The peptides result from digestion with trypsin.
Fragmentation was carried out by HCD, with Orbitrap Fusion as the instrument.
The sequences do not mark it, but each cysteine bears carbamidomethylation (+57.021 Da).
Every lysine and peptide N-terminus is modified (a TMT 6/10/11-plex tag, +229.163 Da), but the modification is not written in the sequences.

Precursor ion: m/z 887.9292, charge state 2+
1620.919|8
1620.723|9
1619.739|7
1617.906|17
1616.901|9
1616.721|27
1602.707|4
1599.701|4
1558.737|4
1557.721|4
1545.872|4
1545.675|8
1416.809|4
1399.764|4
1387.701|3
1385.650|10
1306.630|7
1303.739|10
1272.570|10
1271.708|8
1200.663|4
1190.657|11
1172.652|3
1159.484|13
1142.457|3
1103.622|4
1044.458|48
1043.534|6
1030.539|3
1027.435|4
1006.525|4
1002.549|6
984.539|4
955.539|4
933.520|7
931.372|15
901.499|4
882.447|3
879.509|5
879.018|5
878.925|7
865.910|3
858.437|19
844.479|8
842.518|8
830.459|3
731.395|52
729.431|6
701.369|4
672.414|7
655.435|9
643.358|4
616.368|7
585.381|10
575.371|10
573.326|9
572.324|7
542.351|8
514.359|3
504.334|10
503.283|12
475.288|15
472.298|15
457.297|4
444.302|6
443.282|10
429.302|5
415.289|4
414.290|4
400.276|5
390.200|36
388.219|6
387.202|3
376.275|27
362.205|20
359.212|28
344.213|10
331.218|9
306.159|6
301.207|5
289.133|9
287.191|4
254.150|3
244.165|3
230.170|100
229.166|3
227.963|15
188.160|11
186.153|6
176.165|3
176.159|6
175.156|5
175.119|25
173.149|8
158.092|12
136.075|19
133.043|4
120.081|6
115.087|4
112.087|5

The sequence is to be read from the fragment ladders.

Precursor neutral mass is 1773.844 Da (m/z 887.9292, charge state 2+).

The y series is read from the C-terminus and starts from water plus a proton (19.018):
y1 175.119: +156.101 = R
y2 306.159: +131.040 = M
y? 931.372: +625.213 = unidentified residues
y? 1044.458: +113.086 = L/I
y? 1159.484: +115.026 = D
y? 1272.570: +113.086 = L/I
y? 1385.650: +113.080 = L/I
The whole peptide (MH+) lies 389.20 above the last y ion, matching C(+57.02) with the terminal +229.16

b series from the N-terminal end, starting value H+ (1.007):
b1 390.200: +389.193 = C(+57.02) with the terminal +229.16
b2 503.283: +113.083 = L/I
b3 616.368: +113.085 = L/I
b4 731.395: +115.027 = D
b5 844.479: +113.084 = L/I
b6 901.499: +57.020 = G
b7 1002.549: +101.050 = T
b? 1306.630: +304.081 = unidentified residues
Spacing between the final b ion and MH+ minus water: 450.21 = unidentified residues

From b 1306.630, y 306.159 and the neutral mass: 163.07 = Y

Reading, N- to C-terminus: CLLDLGT[gap 304.081]YMR (unresolved stretches are given as masses). Any L could be I.

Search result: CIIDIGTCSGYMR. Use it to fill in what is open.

C(cam)SG accounts for the 304.081 gap (calc. 304.084).
Whole peptide: calculated 1773.841 Da, measured 1773.844.

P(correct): 99%
Annotation: intact tag (230.170); b4 (731.395); y9 (1044.458); b1 (390.200); y1 (175.119); a1 (362.205); immonium Y (136.075); y8 (931.372); a2 (475.288); y10 (1159.484); y1-NH3 (158.092); b2 (503.283); y11 (1272.570); y12 (1385.650); y2-NH3 (289.133); b5 (844.479); b3 (616.368); b10 (1306.630); precursor-H2O++ (878.925); b7 (1002.549); y2 (306.159); immonium R-NH3 (112.087); y9-NH3 (1027.435); b6 (901.499); immonium C(cam) (133.043); b7-H2O (984.539); y10-NH3 (1142.457)